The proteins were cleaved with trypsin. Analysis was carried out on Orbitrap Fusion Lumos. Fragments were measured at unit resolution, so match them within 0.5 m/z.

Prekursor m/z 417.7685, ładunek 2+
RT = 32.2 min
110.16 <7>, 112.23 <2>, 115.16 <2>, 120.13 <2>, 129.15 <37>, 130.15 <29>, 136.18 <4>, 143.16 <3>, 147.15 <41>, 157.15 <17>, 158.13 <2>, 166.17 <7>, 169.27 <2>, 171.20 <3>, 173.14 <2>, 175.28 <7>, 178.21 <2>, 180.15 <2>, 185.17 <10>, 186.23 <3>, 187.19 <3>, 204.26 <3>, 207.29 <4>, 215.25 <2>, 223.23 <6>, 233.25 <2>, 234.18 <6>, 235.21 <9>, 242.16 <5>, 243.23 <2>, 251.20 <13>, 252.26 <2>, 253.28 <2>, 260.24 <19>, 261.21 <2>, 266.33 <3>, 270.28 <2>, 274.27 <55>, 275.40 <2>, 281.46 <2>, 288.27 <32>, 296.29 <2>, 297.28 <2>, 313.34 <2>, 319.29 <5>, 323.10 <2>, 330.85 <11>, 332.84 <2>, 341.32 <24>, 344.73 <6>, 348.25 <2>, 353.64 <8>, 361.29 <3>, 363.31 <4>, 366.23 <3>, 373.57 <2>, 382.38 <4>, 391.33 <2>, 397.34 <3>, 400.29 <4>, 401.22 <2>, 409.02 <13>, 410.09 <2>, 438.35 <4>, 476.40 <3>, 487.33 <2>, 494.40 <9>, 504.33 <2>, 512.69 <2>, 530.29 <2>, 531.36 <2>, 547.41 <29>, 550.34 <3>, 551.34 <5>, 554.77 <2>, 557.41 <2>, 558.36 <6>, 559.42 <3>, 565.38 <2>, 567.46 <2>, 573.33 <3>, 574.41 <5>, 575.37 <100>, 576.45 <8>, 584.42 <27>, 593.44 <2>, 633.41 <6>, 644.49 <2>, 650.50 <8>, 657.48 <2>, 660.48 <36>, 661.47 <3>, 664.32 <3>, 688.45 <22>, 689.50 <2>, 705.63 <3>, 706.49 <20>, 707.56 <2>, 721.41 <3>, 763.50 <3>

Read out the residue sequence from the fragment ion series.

The precursor, m/z 417.7685 with charge state 2+, has neutral mass 833.522 Da.

Start at 19.018 (water plus a proton) and follow the y series from the C-terminus:
y1 147.15: +128.13 = K/Q
y2 260.24: +113.09 = L/I
y3 397.34: +137.10 = H
y4 494.40: +97.06 = P
y5 650.50: +156.10 = R
y6 763.50: +113.00 = L/I
Step from the last y ion to MH+: 71.03 = A

b series, reading in from the N-terminus, initial value a proton (1.007):
b2 185.17: +184.16 = a gap consistent with A + L/I, or P + S
b3 341.32: +156.15 = R
b4 438.35: +97.03 = P
b5 575.37: +137.02 = H
b6 688.45: +113.08 = L/I
Delta mass, final b ion to full peptide (MH+ minus water): 128.07 = K/Q

The match is the peptide ALRPHLK. Its calculated mass is 833.524 Da. These steps cannot tell L from I or K from Q.

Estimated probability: 95%
Runners-up: AIRPHIK (5%)
Annotation under the best match: 110.16 [H immonium], 129.15 [y1-H2O], 147.15 [y1], 157.15 [a2], 185.17 [b2], 260.24 [y2], 288.27 [b5++], 313.34 [a3], 341.32 [b3], 397.34 [y3], 409.02 [p-H2O++], 438.35 [b4], 494.40 [y4], 547.41 [a5], 557.41 [b5-H2O], 558.36 [b5-NH3], 575.37 [b5], 576.45 [b5 13C], 633.41 [y5-NH3], 650.50 [y5], 660.48 [a6], 688.45 [b6], 689.50 [b6 13C], 763.50 [y6]